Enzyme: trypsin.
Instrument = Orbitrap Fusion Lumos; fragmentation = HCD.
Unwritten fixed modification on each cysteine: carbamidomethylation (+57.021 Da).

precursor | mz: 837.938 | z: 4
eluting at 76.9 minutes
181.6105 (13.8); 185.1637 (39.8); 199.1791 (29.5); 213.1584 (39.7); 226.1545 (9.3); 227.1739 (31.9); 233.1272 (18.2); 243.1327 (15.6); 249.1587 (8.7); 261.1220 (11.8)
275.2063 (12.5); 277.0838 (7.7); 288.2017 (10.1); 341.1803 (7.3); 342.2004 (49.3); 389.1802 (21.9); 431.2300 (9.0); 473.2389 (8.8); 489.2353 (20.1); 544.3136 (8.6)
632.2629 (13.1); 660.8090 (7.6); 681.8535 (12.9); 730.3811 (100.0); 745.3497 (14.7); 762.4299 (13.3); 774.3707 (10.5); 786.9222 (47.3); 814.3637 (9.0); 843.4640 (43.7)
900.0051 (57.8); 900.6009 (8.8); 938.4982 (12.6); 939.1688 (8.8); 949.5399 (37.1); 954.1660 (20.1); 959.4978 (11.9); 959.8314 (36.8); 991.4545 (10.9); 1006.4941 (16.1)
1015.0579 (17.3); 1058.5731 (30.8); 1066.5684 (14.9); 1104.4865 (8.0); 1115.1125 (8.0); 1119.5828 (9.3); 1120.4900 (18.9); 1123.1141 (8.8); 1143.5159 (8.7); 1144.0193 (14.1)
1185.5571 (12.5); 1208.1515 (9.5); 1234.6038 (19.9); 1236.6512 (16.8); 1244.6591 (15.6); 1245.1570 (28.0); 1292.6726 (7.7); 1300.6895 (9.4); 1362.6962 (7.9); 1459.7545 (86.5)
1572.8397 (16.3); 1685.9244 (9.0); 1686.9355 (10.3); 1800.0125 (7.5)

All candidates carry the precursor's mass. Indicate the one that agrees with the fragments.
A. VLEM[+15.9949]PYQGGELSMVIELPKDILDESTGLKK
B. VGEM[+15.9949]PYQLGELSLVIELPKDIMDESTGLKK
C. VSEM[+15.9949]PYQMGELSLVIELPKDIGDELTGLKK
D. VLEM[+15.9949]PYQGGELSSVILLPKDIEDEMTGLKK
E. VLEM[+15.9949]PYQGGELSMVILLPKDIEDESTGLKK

E. Matching the b and y ions to the spectrum gives 18 for A, 10 for B, 1 for C, 13 for D and 26 for E.

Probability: 90%
Interpreted peaks:
a(2)	185.16
internal IL-CO	199.18
b(2)	213.16
internal PK	226.15
internal IL	227.17
internal PY-CO	233.13
internal LE	243.13
internal PY	261.12
y(2)	275.21
internal EM[+15.9949]	277.08
internal PKD	341.18
b(3)	342.20
internal PYQ	389.18
internal LSMV	431.23
b(4)	489.24
internal PYQGGE	632.26
y(12)²⁺	681.85
y(13)²⁺	730.38
y(7)	762.43
y(14)²⁺	786.92
y(15)²⁺	843.46
y(16)²⁺	900.01
y(17)²⁺	949.54
y(26)³⁺	954.17
b(9)	991.45
y(9)	1006.49
y(18)²⁺	1015.06
y(19)²⁺	1058.57
y(20)²⁺	1115.11
y(10)	1119.58
b(10)	1120.49
y(22)²⁺	1208.15
y(11)	1234.60
y(24)²⁺	1300.69
y(12)	1362.70
y(13)	1459.75
y(14)	1572.84
y(15)	1685.92
y(15) isotope	1686.94